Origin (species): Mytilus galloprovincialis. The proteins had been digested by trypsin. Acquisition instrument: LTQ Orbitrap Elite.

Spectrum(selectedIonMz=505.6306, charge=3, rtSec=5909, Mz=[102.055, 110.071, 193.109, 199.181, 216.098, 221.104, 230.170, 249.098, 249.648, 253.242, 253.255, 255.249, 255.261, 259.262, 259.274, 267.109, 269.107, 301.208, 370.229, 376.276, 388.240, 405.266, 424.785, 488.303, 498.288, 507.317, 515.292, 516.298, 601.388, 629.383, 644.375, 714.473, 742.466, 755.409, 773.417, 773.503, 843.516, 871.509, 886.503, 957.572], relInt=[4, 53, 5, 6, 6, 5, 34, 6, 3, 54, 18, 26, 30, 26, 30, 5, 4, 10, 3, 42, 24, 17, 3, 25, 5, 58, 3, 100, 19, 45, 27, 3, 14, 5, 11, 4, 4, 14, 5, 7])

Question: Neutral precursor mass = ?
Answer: Subtract 1.00728 from the m/z and multiply the result by 3: 1513.870 Da.

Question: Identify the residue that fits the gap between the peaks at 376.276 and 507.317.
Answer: The spacing of 131.041 matches methionine (M), whose residue mass is 131.040.

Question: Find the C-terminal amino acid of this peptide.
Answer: Lysine, K.

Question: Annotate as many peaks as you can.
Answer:
m/z 376.276: y1+
m/z 507.317: y2+
m/z 644.375: y3+
m/z 773.417: y4+
m/z 886.503: y5+
m/z 301.208: b1+
m/z 388.240: b2+
m/z 516.298: b3+
m/z 629.383: b4+
m/z 742.466: b5+
m/z 871.509: b6+
m/z 755.409: y4-H2O+
m/z 370.229: b2-H2O+
m/z 498.288: b3-H2O+
m/z 488.303: a3+
m/z 601.388: a4+
m/z 714.473: a5+
m/z 843.516: a6+
m/z 216.098: internal-SQ
m/z 249.098: internal-EH-H2O
m/z 267.109: internal-EH
m/z 269.107: internal-HM
m/z 102.055: Imm-E
m/z 110.071: Imm-H
m/z 230.170: cleaved tag

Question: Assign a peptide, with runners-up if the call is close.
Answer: (tmt)-ASQILEHMK(tmt)
P(correct): 0.99
Other candidates: -

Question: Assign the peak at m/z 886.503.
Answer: What appears at m/z 886.503 is y5+, namely the last 5 residues (LEHMK), charge 1+.

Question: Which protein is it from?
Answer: Leucine-rich PPR motif-containing protein, mitochondrial (MGAL_10B060224, A0A8B6CJW3), residues 207 to 215.

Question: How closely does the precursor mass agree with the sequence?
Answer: Taking 505.6304 as the calculated m/z, the error equals +0.5 ppm.

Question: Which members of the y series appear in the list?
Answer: y1, y2, y3, y4 and y5.